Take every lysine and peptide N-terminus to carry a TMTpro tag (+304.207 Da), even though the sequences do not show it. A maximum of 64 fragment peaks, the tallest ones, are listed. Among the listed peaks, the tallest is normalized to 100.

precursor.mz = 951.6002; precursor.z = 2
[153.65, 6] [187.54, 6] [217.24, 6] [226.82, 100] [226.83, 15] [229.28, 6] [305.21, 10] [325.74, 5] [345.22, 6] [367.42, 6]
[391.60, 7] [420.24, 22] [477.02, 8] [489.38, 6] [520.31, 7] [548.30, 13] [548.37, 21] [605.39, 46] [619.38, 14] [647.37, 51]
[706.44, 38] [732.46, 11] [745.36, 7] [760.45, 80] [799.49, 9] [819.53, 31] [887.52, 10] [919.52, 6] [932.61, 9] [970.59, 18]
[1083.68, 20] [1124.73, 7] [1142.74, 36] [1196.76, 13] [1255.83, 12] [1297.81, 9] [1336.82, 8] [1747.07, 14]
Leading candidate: DQVLPLILTGPK [99%]
Elemental formula: C76[13C]14H154N16[15N]4O23 | Cleavages seen: 9 of 11 | Observed mass: 1901.186 Da
Annotation:
  305.21 whole tag
  420.24 b1+
  520.31 a2+
  548.30 b2+
  548.37 y2+
  605.39 y3+
  619.38 a3+
  647.37 b3+
  706.44 y4+
  732.46 a4+
  760.45 b4+
  819.53 y5+
  932.61 y6+
  970.59 b6+
  1083.68 b7+
  1124.73 y8-H2O+
  1142.74 y8+
  1196.76 b8+
  1255.83 y9+
  1297.81 b9+
  1336.82 b10-H2O+

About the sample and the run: The peptides come from proteins digested with trypsin. The instrument used was Orbitrap Fusion Lumos.